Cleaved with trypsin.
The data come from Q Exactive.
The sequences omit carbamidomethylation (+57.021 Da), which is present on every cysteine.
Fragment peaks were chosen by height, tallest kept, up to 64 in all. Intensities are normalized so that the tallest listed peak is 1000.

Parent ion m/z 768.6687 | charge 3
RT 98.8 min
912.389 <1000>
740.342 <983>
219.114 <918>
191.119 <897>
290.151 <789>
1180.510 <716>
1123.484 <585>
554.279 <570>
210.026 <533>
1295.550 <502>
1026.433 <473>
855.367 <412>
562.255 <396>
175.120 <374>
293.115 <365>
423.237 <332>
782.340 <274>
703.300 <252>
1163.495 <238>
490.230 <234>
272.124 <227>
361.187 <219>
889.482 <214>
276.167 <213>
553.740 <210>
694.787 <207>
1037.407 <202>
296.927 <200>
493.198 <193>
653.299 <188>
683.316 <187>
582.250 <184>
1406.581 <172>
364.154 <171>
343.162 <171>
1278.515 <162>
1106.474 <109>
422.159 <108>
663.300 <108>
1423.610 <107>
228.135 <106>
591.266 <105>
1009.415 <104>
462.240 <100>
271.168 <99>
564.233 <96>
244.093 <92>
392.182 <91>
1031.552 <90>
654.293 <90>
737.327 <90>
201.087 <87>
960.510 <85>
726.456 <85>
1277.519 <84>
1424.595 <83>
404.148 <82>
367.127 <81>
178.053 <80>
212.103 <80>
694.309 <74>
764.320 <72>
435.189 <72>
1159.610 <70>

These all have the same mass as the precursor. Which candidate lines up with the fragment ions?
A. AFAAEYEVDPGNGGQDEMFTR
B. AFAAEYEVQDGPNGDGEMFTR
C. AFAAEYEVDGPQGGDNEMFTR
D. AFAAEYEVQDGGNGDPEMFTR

Answer: B

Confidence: 0.99
Peak identities: y8 (912.389), y6 (740.342), b2 (219.114), a2 (191.119), b3 (290.151), y11 (1180.510), y10 (1123.484), y4 (554.279), y12 (1295.550), y9 (1026.433), y7 (855.367), y10^2 (562.255), y1 (175.120), int(EY) (293.115), y3 (423.237), b7 (782.340), y13-H2O^2 (703.300), b11-H2O (1163.495), b5 (490.230), int(AAE) (272.124), b4 (361.187), y2 (276.167), y10-NH3^2 (553.740), int(AEYE) (493.198), b6 (653.299), y5 (683.316), y11-NH3^2 (582.250), y13-NH3 (1406.581), int(AEY) (364.154), int(VQD) (343.162), y12-NH3 (1278.515), b10-H2O (1106.474), int(EYE) (422.159), y13 (1423.610), int(VQ) (228.135), y9-NH3 (1009.415), a5 (462.240), int(QD) (244.093), int(YEV) (392.182), int(AE) (201.087), y12-H2O (1277.519), int(EYE-H2O) (404.148), int(PN) (212.103), b7-H2O (764.320), int(AAEY) (435.189)